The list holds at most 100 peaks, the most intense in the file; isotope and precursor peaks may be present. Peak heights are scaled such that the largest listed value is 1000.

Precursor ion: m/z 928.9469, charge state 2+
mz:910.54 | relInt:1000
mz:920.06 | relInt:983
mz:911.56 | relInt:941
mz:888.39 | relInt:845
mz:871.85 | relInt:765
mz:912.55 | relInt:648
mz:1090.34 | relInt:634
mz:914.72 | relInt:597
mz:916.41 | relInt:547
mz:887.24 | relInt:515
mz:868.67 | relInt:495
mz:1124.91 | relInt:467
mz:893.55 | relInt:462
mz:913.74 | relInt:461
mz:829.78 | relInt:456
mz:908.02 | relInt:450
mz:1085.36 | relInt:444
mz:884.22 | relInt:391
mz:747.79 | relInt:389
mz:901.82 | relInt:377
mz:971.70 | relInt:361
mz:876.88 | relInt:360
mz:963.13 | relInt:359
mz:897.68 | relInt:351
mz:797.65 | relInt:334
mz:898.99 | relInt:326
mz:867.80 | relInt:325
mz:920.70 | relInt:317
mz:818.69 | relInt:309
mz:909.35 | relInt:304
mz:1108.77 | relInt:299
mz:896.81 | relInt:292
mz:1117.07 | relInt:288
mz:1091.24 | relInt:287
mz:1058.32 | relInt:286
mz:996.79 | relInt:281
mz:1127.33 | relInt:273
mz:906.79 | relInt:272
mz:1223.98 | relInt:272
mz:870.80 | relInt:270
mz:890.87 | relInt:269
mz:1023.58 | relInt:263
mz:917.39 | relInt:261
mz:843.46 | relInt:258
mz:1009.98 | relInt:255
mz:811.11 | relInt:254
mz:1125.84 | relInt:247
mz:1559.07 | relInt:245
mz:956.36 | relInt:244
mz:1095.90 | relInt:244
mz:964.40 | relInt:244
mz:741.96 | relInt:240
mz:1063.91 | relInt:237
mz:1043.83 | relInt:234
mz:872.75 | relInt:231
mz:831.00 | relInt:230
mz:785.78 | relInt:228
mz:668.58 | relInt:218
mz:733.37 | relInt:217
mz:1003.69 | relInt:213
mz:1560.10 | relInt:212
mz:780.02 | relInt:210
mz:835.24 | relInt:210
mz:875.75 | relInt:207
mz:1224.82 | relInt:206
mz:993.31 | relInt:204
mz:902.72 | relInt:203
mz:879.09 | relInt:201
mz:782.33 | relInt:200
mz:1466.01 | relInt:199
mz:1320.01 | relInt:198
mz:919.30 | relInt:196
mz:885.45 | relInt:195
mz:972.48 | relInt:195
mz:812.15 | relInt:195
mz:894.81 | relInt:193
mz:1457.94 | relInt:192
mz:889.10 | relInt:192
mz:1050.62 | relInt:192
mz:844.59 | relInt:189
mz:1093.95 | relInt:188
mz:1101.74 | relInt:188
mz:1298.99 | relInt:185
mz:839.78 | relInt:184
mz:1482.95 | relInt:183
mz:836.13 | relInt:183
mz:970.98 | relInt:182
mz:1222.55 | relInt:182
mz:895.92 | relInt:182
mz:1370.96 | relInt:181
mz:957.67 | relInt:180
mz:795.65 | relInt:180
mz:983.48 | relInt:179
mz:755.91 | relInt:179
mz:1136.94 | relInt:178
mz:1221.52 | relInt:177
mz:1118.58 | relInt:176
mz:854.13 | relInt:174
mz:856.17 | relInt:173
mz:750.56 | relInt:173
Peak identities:
mz,ion
797.65,y6
868.67,y7 +A
996.79,y8 +Q
1124.91,y9 +Q
1223.98,y10 +V
1370.96,y11 +M(ox)
1457.94,y12 +S
1559.07,y13 +T
829.78,y14^2+ +V
733.37,b7
1482.95,b13
971.70,b9-18
920.06,p-18^2+
1125.84,y9 isotope
1224.82,y10 isotope
1560.10,y13 isotope
Matches: {"QAVTSM(ox)VQQAMQYLDK": "very strong, 99%"}
Monoisotopic mass: 1855.8808 Da
Precursor mass error: -0.8 ppm
Share of listed intensity explained: 17%
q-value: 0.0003
Neutral mass: 1855.879 Da
Stretches of unproven order: Q1-A2, M11-Y13, L14-K16

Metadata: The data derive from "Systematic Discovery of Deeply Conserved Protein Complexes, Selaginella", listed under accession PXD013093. Sample organism: Selaginella moellendorffii. Sample conditions: run type: fraction series; material: green tissue; extract: native protein extract, size exclusion chromatography; fraction: SEC fraction 06. The proteins had been digested by trypsin. MS used: Orbitrap Fusion Lumos. Fragments were measured at unit resolution, so match them within 0.5 m/z.